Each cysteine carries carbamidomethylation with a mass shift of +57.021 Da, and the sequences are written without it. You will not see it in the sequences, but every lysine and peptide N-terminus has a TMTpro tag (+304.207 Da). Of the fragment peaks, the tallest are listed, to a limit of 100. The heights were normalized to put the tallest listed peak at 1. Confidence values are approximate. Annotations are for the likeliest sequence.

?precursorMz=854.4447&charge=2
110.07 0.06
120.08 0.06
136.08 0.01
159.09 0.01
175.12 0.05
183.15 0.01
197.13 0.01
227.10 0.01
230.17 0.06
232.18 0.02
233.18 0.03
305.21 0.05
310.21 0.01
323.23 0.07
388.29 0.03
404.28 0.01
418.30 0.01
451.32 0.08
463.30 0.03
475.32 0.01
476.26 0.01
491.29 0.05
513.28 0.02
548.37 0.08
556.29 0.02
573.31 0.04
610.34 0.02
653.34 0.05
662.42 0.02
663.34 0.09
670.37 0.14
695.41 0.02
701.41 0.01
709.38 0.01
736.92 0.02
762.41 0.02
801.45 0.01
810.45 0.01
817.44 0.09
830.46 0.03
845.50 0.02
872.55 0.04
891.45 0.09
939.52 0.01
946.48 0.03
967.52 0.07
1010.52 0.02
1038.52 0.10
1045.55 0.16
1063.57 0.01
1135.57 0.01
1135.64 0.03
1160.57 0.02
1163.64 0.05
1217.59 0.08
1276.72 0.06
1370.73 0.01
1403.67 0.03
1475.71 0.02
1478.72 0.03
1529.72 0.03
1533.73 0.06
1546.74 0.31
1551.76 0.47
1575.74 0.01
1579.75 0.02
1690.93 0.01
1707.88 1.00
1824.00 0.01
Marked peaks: y1 (175.12), y4 (476.26), y5 (573.31), y6 (670.37), y7 (817.44), y8 (946.48), y9 (1045.55), y10 (1160.57), y11 (1217.59), b1 (491.29), b3 (663.34), b4 (762.41), b5 (891.45), b6 (1038.52), b7 (1135.57), y5-17 (556.29), y6-17 (653.34), a1 (463.30), a6 (1010.52), precursor (1707.88), immonium F (120.08), immonium W (159.09), tag ion (305.21)
Call: WGDVEFPPPFGR
Estimated probability: 99%
Precursor error: +0.4 ppm | Matched intensity: 52% | Backbone bonds with an ion: 9 of 11 | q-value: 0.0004 | From protein: ATP-citrate synthase (ACLY, A0A9F2N4B9) | Species: Python bivittatus | Order not fixed by the main ion series: P9-G11

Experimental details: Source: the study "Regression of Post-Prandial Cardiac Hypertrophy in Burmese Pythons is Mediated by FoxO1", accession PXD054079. The biological material was derived from Python bivittatus. Ventricle lysed in SDS buffer, reduced/alkylated, SP3 digestion with Lys-C/trypsin, TMTpro 16-plex labelling, high-pH reversed-phase fractionation into 12 fractions, nano C18 LC on Q Exactive HF-X, HCD MS2 data-dependent top-15. Experimental condition: material: heart ventricle tissue; mixed: pooled feeding timepoints (TMT multiplex). Protein cleavage by trypsin. Mass spectrometer used: Q Exactive HF-X. These are deconvoluted peaks, so an ion of higher charge, the precursor included, can appear at its 1+ m/z.